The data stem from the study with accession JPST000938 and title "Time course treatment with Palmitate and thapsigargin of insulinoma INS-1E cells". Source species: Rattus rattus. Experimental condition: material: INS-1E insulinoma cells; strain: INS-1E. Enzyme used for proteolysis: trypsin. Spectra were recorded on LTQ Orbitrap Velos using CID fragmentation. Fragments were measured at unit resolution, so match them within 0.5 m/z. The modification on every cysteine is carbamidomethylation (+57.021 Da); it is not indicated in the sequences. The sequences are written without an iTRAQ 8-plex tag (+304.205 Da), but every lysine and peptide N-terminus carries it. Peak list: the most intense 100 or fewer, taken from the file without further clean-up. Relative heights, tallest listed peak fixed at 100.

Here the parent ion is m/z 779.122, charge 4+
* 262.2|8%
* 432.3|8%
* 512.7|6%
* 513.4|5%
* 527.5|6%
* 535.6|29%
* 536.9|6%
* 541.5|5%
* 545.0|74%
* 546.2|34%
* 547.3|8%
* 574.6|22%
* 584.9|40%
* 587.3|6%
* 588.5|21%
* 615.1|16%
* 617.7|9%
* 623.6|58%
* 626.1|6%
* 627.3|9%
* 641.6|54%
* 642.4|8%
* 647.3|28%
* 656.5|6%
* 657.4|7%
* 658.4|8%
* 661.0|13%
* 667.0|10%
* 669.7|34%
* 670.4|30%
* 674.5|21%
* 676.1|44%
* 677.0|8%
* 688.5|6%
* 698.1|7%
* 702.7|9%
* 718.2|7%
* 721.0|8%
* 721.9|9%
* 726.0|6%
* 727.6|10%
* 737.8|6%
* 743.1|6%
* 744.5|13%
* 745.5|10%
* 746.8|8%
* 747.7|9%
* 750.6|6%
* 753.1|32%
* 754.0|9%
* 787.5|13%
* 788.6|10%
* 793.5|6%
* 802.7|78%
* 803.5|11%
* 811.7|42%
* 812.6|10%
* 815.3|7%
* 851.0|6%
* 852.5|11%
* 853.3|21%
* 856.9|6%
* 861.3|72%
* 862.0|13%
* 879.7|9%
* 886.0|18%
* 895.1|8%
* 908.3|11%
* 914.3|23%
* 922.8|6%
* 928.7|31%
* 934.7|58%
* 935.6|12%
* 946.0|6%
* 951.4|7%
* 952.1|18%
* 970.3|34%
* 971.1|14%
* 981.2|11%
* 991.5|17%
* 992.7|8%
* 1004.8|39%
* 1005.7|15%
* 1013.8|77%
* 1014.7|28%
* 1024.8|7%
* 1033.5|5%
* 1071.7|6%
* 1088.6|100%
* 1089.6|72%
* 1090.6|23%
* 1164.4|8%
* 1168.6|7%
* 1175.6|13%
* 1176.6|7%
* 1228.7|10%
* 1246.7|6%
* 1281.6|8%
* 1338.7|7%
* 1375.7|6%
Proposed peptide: SMDHFDDIGPSVVM(diox)ASPGM(ox)IQNGLSR, 0.40; or SM(diox)DHFDDIGPSVVMASPGM(ox)IQNGLSR, 0.35; or SMDHFDDIGPSVVM(diox)ASP(ox)GMIQNGLSR, 0.10
The doubt is over which residue is modified.
Neutral mass: 3112.459 Da
Ions assigned, taking the likeliest candidate: 262.2 is y2, 432.3 is y4, 545.0 is y10(2+), 588.5 is y11(2+), 656.5 is y6-H2O, 657.4 is y6-NH3, 674.5 is y6, 787.5 is y7, 853.3 is b13(2+), 908.3 is y25(3+), 934.7 is b14(2+) or y8, 970.3 is b15(2+), 991.5 is y9, 992.7 is y9 M+1, 1013.8 is b16(2+), 1088.6 is y10, 1089.6 is y10 M+1, 1164.4 is b19(2+), 1175.6 is y11, 1176.6 is y11 M+1, 1228.7 is y12-H2O, 1246.7 is y12